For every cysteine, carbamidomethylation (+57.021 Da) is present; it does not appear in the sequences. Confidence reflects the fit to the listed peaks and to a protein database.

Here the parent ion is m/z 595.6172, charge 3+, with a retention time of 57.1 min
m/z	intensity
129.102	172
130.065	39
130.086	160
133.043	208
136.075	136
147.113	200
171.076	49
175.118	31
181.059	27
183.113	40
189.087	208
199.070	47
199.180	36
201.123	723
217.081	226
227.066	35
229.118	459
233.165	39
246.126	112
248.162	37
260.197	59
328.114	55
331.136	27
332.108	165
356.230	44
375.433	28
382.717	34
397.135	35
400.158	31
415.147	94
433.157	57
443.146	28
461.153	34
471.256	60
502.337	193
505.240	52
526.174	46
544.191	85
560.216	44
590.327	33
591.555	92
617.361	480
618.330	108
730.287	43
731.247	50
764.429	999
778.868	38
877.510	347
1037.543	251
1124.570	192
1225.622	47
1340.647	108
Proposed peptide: VESEDTSCLFDK[+114.0429]LK [0.99]
Modifications: a diglycine remnant of ubiquitin on K12
Elemental formula: C75H121N19O29S
Mass error: -0.0 ppm
Explained intensity: 82%
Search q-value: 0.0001
Taxon: Mus musculus
Precursor neutral mass: 1783.830 Da
Stretches of unproven order: V1-E2, S3-E4
Labelled peaks: [(147.11, "y1 +K"), (260.20, "y2 +L"), (502.34, "y3 +K[+114.0429]"), (617.36, "y4 +D"), (764.43, "y5 +F"), (382.72, "y5^2"), (877.51, "y6 +L"), (1037.54, "y7 +C"), (1124.57, "y8 +S"), (1225.62, "y9 +T"), (1340.65, "y10 +D"), (778.87, "y12^2 +SE"), (229.12, "b2 +VE"), (560.22, "b5 +SED"), (129.10, "y1-H2O"), (130.09, "y1-NH3"), (730.29, "b7-H2O"), (201.12, "a2"), (171.08, "TS-H2O internal"), (189.09, "TS internal"), (199.07, "ES-H2O internal"), (217.08, "ES internal"), (332.11, "SED internal"), (356.23, "K[+114.0429]L internal"), (433.16, "SEDT internal"), (461.15, "ESED internal"), (471.26, "DK[+114.0429]L internal"), (505.24, "FDK[+114.0429] internal"), (133.04, "imm C(cam)")]

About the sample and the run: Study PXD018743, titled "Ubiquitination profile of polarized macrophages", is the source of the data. organism=Mus musculus. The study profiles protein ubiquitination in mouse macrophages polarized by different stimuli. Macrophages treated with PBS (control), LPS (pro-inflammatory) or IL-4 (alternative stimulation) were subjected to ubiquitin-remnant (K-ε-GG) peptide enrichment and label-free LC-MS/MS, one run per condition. Recorded for this sample: material: macrophages; treatment: vehicle (PBS); extract: K-ε-GG ubiquitin remnant peptide enrichment. The sample was digested using trypsin. Mass spectrometer: Q Exactive. Fragmentation method: HCD.